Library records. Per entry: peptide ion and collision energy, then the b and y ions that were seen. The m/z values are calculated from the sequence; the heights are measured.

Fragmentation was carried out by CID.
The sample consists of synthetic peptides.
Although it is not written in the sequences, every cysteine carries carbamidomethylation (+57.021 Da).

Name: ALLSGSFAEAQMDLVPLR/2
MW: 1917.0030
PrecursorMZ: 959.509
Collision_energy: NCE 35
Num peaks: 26
385.256 662 y3+
484.324 197 y4+
529.298 12 b6+
597.408 58 y5+
676.366 81 b7+
712.435 105 y6+
747.404 46 b8+
810.906 23 y15++
843.476 105 y7+
867.448 81 y16++
876.446 81 b9+
923.990 23 y17++
947.483 58 b10+
971.534 105 y8+
1042.571 174 y9+
1075.542 70 b11+
1171.614 139 y10+
1206.582 58 b12+
1242.651 151 y11+
1321.609 46 b13+
1389.719 70 y12+
1434.693 186 b14+
1476.752 23 y13+
1533.773 999 y14+
1620.805 23 y15+
1743.899 35 b17+

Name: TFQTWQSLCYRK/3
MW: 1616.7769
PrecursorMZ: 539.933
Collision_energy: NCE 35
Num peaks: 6
249.123 80 b2+
478.230 10 b4+
570.785 50 y8++
621.308 190 y9++
685.338 999 y10++
758.872 20 y11++

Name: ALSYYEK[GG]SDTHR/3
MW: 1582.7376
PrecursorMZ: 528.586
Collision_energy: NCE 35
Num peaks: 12
185.128 80 b2+
272.160 20 b3+
413.226 30 y3+
429.215 40 y6++
485.237 10 b7++
493.736 30 y7++
575.268 170 y8++
615.284 30 y5+
656.799 380 y9++
700.315 999 y10++
705.320 10 b11++
756.857 30 y11++

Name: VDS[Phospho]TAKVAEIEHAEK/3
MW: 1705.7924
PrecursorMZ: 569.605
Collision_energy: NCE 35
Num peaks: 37
215.103 290 b2+
242.629 70 y4++
276.155 40 y2+
307.151 40 y5++
341.644 60 b6++
347.193 160 y3+
363.693 529 y6++
382.101 210 b3+
391.178 230 b7++
426.697 60 b8++
428.214 180 y7++
463.733 380 y8++
483.149 150 b4+
484.251 609 y4+
491.218 210 b9++
513.267 340 y9++
547.760 180 b10++
554.186 200 b5+
577.314 70 y10++
612.281 60 b11++
613.294 999 y5+
663.357 689 y12++
680.811 400 b12++
682.281 160 b6+
716.329 260 b13++
726.378 430 y6+
746.856 839 y13++
780.851 460 b14++
781.349 649 b7+
804.369 619 y14++
852.386 80 b8+
855.421 360 y7+
926.458 220 y8+
981.429 230 b9+
1025.526 50 y9+
1094.513 50 b10+
1223.556 20 b11+

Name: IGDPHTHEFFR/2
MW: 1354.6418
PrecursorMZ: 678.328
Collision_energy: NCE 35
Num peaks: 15
469.256 60 y3+
487.236 80 y7++
517.738 20 b9++
520.251 20 b5+
535.762 999 y8++
593.275 30 y9++
598.298 50 y4+
621.299 50 b6+
735.357 120 y5+
758.358 20 b7+
836.405 190 y6+
887.401 30 b8+
973.464 30 y7+
1070.517 20 y8+
1181.537 20 b10+

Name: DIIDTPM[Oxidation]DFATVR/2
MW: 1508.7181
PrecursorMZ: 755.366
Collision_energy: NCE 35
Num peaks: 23
229.118 80 b2+
274.187 30 y2+
342.202 100 b3+
375.235 120 y3+
446.272 120 y4+
457.229 70 b4+
476.731 80 y8++
527.255 90 y9++
558.277 400 b5+
593.341 60 y5+
641.311 619 y11++
708.367 50 y6+
802.365 10 b7+
855.403 30 y7+
917.392 20 b8+
952.456 999 y8+
1053.503 270 y9+
1064.460 60 b9+
1135.498 70 b10+
1168.530 440 y10+
1236.545 30 b11+
1281.614 50 y11+
1335.614 60 b12+

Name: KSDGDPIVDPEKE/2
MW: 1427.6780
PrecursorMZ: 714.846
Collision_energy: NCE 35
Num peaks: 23
276.155 100 y2+
331.161 40 b3+
357.177 10 b7++
405.198 20 y3+
406.711 10 b8++
415.219 20 y7++
502.251 639 y4+
503.210 509 b5+
549.769 10 y10++
600.262 30 b6+
607.283 10 y11++
617.278 120 y5+
641.320 30 b12++
650.799 50 y12++
812.415 190 b8+
829.430 10 y7+
926.483 589 y8+
927.442 999 b9+
1024.495 10 b10+
1098.531 70 y10+
1153.537 150 b11+
1213.558 30 y11+
1300.590 90 y12+

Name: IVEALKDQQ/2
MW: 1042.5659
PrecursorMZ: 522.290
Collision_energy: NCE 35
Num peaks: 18
213.160 330 b2+
275.135 20 y2+
327.713 10 b6++
342.202 140 b3+
385.226 30 b7++
390.162 70 y3+
413.239 210 b4+
416.214 80 y7++
449.256 40 b8++
465.748 100 y8++
526.324 30 b5+
631.341 270 y5+
654.419 50 b6+
702.378 400 y6+
769.445 40 b7+
831.421 999 y7+
897.504 210 b8+
930.489 30 y8+

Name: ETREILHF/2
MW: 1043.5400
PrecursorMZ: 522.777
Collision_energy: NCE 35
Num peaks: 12
166.086 40 y1+
303.145 200 y2+
387.199 20 b3+
407.732 20 y6++
416.229 50 y3+
440.238 999 b7++
458.256 509 y7++
516.241 20 b4+
629.325 80 b5+
658.356 10 y5+
742.409 569 b6+
879.468 70 b7+

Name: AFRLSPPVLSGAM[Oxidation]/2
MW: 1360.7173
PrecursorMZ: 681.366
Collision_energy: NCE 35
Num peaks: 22
237.090 50 y2+
294.112 110 y3+
381.144 340 y4+
385.221 10 b7++
491.298 30 b9++
494.228 290 y5+
534.814 20 b10++
563.324 100 b11++
572.313 20 y11++
575.330 959 b5+
593.296 30 y6+
598.843 280 b12++
645.847 30 y12++
672.383 180 b6+
690.349 90 y7+
769.436 60 b7+
787.402 999 y8+
868.504 509 b8+
981.588 769 b9+
1068.620 320 b10+
1125.641 100 b11+
1196.679 350 b12+

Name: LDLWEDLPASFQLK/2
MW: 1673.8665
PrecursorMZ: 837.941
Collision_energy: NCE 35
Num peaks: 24
260.197 10 y2+
342.202 30 b3+
388.255 50 y3+
528.282 70 b4+
535.324 40 y4+
622.356 150 y5+
657.324 100 b5+
667.343 40 y11++
693.393 30 y6+
723.885 120 y12++
772.351 190 b6+
781.398 20 y13++
790.446 999 y7+
885.435 390 b7+
903.530 140 y8+
982.488 20 b8+
1018.557 260 y9+
1053.525 40 b9+
1140.557 30 b10+
1147.599 260 y10+
1287.626 60 b11+
1333.679 70 y11+
1415.684 30 b12+
1528.768 40 b13+